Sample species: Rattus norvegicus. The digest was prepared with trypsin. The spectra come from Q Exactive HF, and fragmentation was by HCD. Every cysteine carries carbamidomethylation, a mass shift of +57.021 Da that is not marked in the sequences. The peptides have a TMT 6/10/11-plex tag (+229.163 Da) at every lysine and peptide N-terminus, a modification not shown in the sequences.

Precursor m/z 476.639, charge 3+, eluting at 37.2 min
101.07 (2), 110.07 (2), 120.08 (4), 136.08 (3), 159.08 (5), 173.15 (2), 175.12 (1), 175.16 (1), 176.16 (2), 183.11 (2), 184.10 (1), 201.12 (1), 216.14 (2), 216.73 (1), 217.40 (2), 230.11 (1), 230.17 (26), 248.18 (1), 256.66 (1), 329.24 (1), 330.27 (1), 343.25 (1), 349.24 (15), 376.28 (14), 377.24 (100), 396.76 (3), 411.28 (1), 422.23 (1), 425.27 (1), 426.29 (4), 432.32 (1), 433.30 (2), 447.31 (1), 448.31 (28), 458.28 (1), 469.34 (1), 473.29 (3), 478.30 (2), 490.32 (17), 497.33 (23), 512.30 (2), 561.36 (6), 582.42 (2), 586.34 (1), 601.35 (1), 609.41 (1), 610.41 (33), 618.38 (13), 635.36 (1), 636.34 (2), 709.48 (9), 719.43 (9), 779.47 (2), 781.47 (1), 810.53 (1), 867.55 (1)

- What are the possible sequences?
  PVALVTGANK
How sure: very strong, 99%

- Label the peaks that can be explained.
  610.41 → b4
230.17 → cleaved tag
497.33 → b3
490.32 → y2
376.28 → y1
618.38 → y4
709.48 → b5
719.43 → y5
561.36 → y3
426.29 → b2
473.29 → y2-NH3
582.42 → a4
810.53 → b6
230.11 → internal-TGA
867.55 → b7
601.35 → y4-NH3
469.34 → a3

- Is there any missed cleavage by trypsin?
  The peptide contains none.

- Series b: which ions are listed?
  b2, b3, b4, b5, b6 and b7.

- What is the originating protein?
  Carbonyl reductase [NADPH] 1 (Cbr1, P47727), residues 6 to 15 (other genes whose proteins hold it: 2).